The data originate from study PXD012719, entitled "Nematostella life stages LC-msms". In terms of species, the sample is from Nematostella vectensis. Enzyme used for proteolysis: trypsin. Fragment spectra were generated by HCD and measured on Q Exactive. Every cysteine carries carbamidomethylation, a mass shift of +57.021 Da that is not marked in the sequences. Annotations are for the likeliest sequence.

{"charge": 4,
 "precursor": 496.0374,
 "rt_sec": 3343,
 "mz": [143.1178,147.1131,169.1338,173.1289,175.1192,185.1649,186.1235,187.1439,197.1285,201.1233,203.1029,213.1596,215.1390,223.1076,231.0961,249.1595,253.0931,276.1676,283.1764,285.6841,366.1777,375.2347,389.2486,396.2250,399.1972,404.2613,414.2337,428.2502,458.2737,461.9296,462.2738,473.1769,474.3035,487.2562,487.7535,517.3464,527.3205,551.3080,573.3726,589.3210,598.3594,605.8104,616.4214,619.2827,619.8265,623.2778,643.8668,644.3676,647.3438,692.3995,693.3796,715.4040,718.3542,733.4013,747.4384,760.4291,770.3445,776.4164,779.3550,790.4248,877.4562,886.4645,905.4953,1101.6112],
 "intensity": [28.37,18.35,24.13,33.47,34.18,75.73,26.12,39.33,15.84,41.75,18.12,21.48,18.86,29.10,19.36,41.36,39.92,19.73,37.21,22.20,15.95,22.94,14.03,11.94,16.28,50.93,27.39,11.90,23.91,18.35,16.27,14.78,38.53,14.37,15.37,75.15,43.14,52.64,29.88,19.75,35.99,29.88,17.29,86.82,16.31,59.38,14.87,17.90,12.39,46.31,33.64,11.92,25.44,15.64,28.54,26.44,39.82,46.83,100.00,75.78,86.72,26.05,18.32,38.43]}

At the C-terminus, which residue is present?
K (lysine).

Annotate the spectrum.
ion	m/z
y1	147.11
y3	404.26
y4	517.35
y5	616.42
y7	905.50
y9	1101.61
y9^2	551.31
y11^2	643.87
y12^2	692.40
y12^3	461.93
b4	414.23
b5	527.32
b6	598.36
b4-H2O	396.23
a2	143.12
internal PGK	283.18
internal KDIA	428.25
y11^2 13C	644.37

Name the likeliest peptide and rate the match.
GLKDIAPGKPVECVITRK
Confidence: 99%

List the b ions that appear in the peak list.
b4, b5 and b6.